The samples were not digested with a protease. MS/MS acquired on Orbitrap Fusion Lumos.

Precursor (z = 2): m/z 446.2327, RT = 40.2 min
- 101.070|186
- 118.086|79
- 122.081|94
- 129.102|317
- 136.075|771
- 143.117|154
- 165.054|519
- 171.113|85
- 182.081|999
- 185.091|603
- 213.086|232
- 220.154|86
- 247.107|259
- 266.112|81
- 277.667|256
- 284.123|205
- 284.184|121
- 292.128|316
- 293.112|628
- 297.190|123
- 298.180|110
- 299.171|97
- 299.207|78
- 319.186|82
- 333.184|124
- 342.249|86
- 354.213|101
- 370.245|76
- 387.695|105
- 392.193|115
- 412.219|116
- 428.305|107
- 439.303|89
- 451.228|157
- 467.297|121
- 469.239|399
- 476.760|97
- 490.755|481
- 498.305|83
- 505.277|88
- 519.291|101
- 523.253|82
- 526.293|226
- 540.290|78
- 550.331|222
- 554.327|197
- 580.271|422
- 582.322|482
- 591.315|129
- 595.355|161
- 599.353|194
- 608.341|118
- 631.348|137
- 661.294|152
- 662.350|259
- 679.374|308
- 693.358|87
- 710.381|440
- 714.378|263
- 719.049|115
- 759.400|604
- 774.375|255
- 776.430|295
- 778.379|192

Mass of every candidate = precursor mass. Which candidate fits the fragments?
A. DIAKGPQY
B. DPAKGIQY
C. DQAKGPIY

Answer: B
Matches (b and y ions) = 4 for A, 10 for B and 3 for C.

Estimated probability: 99%
Interpreted peaks: 182.081 is y1, 608.341 is y5, 679.374 is y6, 776.430 is y7, 213.086 is b2, 284.123 is b3, 412.219 is b4, 469.239 is b5, 582.322 is b6, 710.381 is b7, 292.128 is y2-H2O, 293.112 is y2-NH3, 591.315 is y5-NH3, 662.350 is y6-NH3, 759.400 is y7-NH3, 266.112 is b3-H2O, 451.228 is b5-H2O, 693.358 is b7-NH3, 185.091 is a2, 554.327 is a6, 143.117 is GI-CO internal, 171.113 is GI internal, 297.190 is PAK internal, 299.171 is GIQ internal, 299.207 is KGI internal, 354.213 is PAKG internal, 370.245 is AKGI internal, 467.297 is PAKGI internal, 595.355 is PAKGIQ internal, 101.070 is immonium Q, 136.075 is immonium Y